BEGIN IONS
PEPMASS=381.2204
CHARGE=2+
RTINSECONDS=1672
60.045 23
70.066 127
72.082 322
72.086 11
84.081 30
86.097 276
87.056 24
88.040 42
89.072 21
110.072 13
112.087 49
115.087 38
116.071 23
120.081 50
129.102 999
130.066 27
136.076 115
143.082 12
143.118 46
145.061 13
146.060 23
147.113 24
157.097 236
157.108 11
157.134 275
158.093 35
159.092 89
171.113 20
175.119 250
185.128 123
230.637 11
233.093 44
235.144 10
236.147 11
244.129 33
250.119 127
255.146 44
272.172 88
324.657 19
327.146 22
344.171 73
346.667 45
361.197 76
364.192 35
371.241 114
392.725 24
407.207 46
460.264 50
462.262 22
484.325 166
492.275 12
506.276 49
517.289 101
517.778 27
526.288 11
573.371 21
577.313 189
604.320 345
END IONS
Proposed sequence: ALAVTMR, probability 98%
Mods: none
Formula: C32H60N10O9S
Calculated monoisotopic mass: 760.4265 Da
Error: -0.4 ppm
Bond coverage: 4 of 6
Protein: Sulfur carrier protein FdhD (fdhD, Q0RN01)
Protein positions: 31-37
Taxon: Frankia alni
Order not shown by the fragments: A1-L2, T5-M6
Ions assigned: imm(V) at 72.082; imm(L/I) at 86.097; a2 at 157.134; y1 at 175.119; y5 at 577.313; b2 at 185.128; imm(R-17) at 112.087; y4 at 506.276; y3 at 407.207; y1-17 at 158.093; y1-18 at 157.108
Probable second peptide in the scan: GVSGVWR (2+, m/z 380.71): b2 at 157.097; b3 at 244.129; y2 at 361.197; y3 at 460.264; y4 at 517.289; y5 at 604.320

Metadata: Species: Frankia alni ACN14a. Conditions of this sample: strain: ACN14a. Enzymatic digestion was performed using trypsin. Data acquired on Q Exactive.